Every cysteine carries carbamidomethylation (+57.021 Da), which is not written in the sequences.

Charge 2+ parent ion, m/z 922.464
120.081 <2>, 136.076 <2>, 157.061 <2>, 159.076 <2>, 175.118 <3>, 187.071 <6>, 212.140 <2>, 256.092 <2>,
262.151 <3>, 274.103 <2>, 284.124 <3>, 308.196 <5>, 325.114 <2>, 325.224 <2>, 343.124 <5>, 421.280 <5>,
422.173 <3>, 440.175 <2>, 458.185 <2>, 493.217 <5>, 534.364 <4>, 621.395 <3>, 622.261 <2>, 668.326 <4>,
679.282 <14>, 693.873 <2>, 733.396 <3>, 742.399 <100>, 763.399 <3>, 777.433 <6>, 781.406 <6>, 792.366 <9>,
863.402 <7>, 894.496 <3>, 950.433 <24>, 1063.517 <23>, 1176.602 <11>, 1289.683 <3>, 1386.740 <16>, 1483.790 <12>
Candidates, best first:
- GESSPPLLLSALGEACSR: secure
Modified residues: only the fixed ones
Molecular formula: C77H130N22O28S
Intensity explained: 92%
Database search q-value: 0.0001
Protein: non-specific serine/threonine protein kinase (AXG93_723s1140, A0A176VD17)
Species: Marchantia polymorpha
Measured neutral mass: 1842.913 Da
Labelled peaks: 159.076: a2+, 175.118: y1+, 187.071: b2+, 256.092: b3-H2O+, 262.151: y2+, 274.103: b3+, 308.196: int. PPL, 343.124: b4-H2O+, 421.280: int. PPLL, 440.175: b5-H2O+, 458.185: b5+, 493.217: y4+, 534.364: int. PPLLL, 621.395: int. PPLLLS, 622.261: y5+, 668.326: b7+, 679.282: y6+, 693.873: y13++, 733.396: y14-H2O++, 742.399: y14++, 763.399: b8-H2O+, 781.406: b8+, 792.366: y7+, 863.402: y8+, 894.496: b9+, 950.433: y9+, 1063.517: y10+, 1176.602: y11+, 1289.683: y12+, 1386.740: y13+, 1483.790: y14+

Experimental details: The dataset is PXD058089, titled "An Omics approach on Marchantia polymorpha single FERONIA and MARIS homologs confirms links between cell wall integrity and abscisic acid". The sample was obtained from Marchantia polymorpha. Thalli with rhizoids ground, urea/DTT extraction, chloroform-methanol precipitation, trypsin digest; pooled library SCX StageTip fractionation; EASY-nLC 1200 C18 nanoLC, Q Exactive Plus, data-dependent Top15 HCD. The sample: run type: fraction series; material: thallus with rhizoids; pooled conditions: Tak-1, Tak-2, Mpfer-1, Mpmri-1; extract: strong cation exchange fractionation; fraction: SCX fraction 7. The enzyme used for digestion was trypsin. Data were collected with HCD fragmentation on Q Exactive Plus.